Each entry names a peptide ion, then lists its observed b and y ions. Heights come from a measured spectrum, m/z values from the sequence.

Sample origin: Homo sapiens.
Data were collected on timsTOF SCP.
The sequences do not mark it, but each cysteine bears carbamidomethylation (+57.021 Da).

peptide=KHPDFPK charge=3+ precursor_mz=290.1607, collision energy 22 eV
391.23 : 1000 y3; 625.31 : 929 b5; 244.17 : 768 y2; 506.26 : 750 y4; 266.16 : 366 b2
478.24 : 259 b4

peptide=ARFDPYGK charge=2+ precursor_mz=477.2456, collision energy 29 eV
490.24 : 1000 b4; 464.25 : 549 y4; 367.20 : 489 y3; 587.29 : 391 b5; 807.38 : 208 b7
750.36 : 196 b6; 375.21 : 151 b3; 726.35 : 110 y6

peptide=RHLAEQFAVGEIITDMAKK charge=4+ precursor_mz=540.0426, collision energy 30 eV
368.20 : 1000 b6^2+; 693.36 : 787 y6; 478.29 : 740 b4; 919.53 : 722 y8; 602.83 : 716 y11^2+
806.44 : 657 y7; 553.30 : 633 y10^2+; 711.89 : 550 y13^2+; 347.18 : 509 y6^2+; 407.25 : 479 b3
477.25 : 479 b8^2+; 592.31 : 461 y5; 676.36 : 444 b12^2+; 477.29 : 432 y4; 294.17 : 426 b2
346.24 : 426 y3; 619.82 : 420 b11^2+; 607.33 : 337 b5; 953.50 : 320 b8; 882.46 : 237 b7
735.39 : 225 b6; 555.30 : 213 b10^2+; 296.66 : 195 y5^2+; 1048.57 : 130 y9; 441.73 : 59 b7^2+

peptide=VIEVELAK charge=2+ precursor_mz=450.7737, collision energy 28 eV
688.39 : 1000 y6; 460.28 : 627 y4; 331.23 : 621 y3; 559.34 : 621 y5; 801.47 : 461 y7
342.20 : 444 b3; 441.27 : 414 b4

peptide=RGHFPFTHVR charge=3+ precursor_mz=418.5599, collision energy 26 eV
256.65 : 1000 y4^2+; 298.16 : 873 b5^2+; 274.19 : 738 y2; 756.42 : 691 y6; 659.36 : 665 y5
549.29 : 638 y9^2+; 378.71 : 470 y6^2+; 351.19 : 456 b3; 498.26 : 443 b4; 512.29 : 389 y4
411.25 : 349 y3

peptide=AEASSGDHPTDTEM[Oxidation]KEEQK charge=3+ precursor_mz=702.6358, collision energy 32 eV
917.89 : 1000 y16^2+; 953.41 : 896 y17^2+; 676.31 : 859 y11^2+; 953.40 : 711 b10; 755.30 : 577 b8
446.19 : 570 b5; 618.24 : 436 b7; 404.21 : 429 y3; 830.86 : 429 y14^2+; 519.74 : 405 y8^2+
723.28 : 405 b14^2+; 874.38 : 374 y15^2+

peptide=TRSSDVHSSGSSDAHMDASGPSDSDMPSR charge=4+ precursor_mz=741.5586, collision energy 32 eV
392.19 : 1000 b7^2+; 547.25 : 909 b5; 496.21 : 780 y9^2+; 687.80 : 765 b14^2+; 646.32 : 758 b6
807.33 : 750 y7; 783.37 : 720 b7; 359.20 : 697 y3; 986.91 : 667 b20^2+; 1003.89 : 644 y20^2+
1090.93 : 606 y22^2+; 490.24 : 538 y4; 1048.44 : 371 y10; 692.30 : 356 y6; 1321.53 : 356 y13
605.27 : 341 y5; 435.71 : 318 b8^2+; 894.36 : 220 y8; 1101.49 : 159 b11; 1136.46 : 159 b23^2+

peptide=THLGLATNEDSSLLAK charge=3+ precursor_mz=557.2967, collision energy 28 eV
531.35 : 1000 y5; 444.32 : 846 y4; 352.20 : 792 b3; 694.39 : 778 b7; 522.30 : 718 b5
976.49 : 624 y9; 331.23 : 591 y3; 808.43 : 530 b8; 716.39 : 477 y14^2+; 733.41 : 456 y7
593.34 : 436 b6; 862.45 : 376 y8; 618.38 : 315 y6

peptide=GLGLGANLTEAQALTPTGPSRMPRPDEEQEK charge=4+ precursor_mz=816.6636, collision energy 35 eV
799.88 : 1000 y13^2+; 228.13 : 819 b3; 696.40 : 691 b8; 977.97 : 564 y17^2+; 341.22 : 530 b4
398.24 : 483 b5; 469.28 : 409 b6; 1196.63 : 134 b13

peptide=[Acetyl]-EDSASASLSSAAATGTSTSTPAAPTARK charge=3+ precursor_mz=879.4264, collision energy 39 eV
532.19 : 1000 b5; 374.12 : 888 b3; 917.47 : 806 y20^2+; 287.09 : 739 b2; 723.88 : 716 y15^2+
830.44 : 687 y18^2+; 873.95 : 657 y19^2+; 406.24 : 627 y8^2+; 445.16 : 433 b4; 1245.58 : 410 b27^2+
974.01 : 202 y21^2+

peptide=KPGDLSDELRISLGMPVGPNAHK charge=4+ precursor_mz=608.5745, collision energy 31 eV
623.33 : 1000 y6; 933.49 : 900 b18^2+; 410.23 : 884 y8^2+; 741.40 : 869 b14^2+; 566.30 : 821 y5
904.98 : 647 b17^2+; 961.00 : 631 y18^2+; 283.66 : 610 y5^2+; 312.17 : 605 y6^2+; 722.39 : 584 y7
284.17 : 511 y2; 656.35 : 479 b12^2+; 355.21 : 395 y3; 556.29 : 368 b10^2+; 819.45 : 353 y8
806.92 : 326 b15^2+; 469.25 : 290 y4; 713.35 : 263 b7; 398.20 : 111 b4

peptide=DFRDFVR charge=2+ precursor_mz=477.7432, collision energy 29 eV
534.23 : 1000 b4; 419.20 : 991 b3; 421.26 : 991 y3; 681.30 : 816 b5; 536.28 : 486 y4
780.37 : 477 b6

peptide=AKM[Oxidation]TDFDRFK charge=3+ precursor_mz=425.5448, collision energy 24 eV
464.73 : 1000 y7^2+; 538.25 : 847 y8^2+; 602.29 : 629 y9^2+; 347.17 : 529 b3; 448.22 : 513 b4
356.69 : 502 y5^2+; 712.38 : 492 y5; 827.40 : 386 y6; 565.31 : 354 y4; 563.25 : 344 b5
928.45 : 323 y7; 450.28 : 233 y3